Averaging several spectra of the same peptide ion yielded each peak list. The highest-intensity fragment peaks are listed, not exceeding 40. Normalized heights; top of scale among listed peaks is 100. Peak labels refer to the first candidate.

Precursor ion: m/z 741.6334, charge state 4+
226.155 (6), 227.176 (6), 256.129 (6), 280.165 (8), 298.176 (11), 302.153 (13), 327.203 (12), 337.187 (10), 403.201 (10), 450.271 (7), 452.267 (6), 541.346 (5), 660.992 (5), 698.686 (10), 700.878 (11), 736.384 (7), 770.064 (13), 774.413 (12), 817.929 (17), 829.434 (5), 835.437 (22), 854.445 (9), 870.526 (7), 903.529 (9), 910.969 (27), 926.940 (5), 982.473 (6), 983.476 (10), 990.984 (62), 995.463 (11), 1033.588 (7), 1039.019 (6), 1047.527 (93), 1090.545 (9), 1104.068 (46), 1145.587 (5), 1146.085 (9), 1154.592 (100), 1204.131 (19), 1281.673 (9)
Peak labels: y19(2+) (1154.592); y17(2+) (1047.527); y16(2+) (990.984); y18(2+) (1104.068); y15(2+) (910.969); y21(3+) (835.437); y20(2+) (1204.131); y14(2+) (817.929); b3 (302.153); y19(3+) (770.064); y13(2+) (774.413); y12(2+) (700.878); internal PVT (298.176); b4 (403.201); y17(3+) (698.686); y22(3+) (854.445); y8 (903.529); y19-NH3(2+) (1146.085); internal PVT-H2O (280.165); y18(3+) (736.384); y17-NH3(2+) (1039.019); internal TGP (256.129); internal IL (227.176); y16-NH3(2+) (982.473); y8(2+) (452.267); y19-H2O(2+) (1145.587); y16(3+) (660.992)
Likeliest peptide: GMLTGPVTILC(cam)WSFPREDVSRETIAK
Confidence: 0.99
Alternative assignments: nothing close
PTMs: carbamidomethylation on C11 | Chemical formula: C131H211N35O39S2 | Monoisotopic mass: 2962.5045 Da | Protein match: 5-methyltetrahydropteroyltriglutamate--homocysteine methyltransferase (metE, P25665) | Location: 550-575 | Taxon: Escherichia coli | Residues the ladder does not order: G1-L3, P15-D18, V19-K26

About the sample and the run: The biological material was derived from Escherichia coli. Precursors were fragmented using HCD.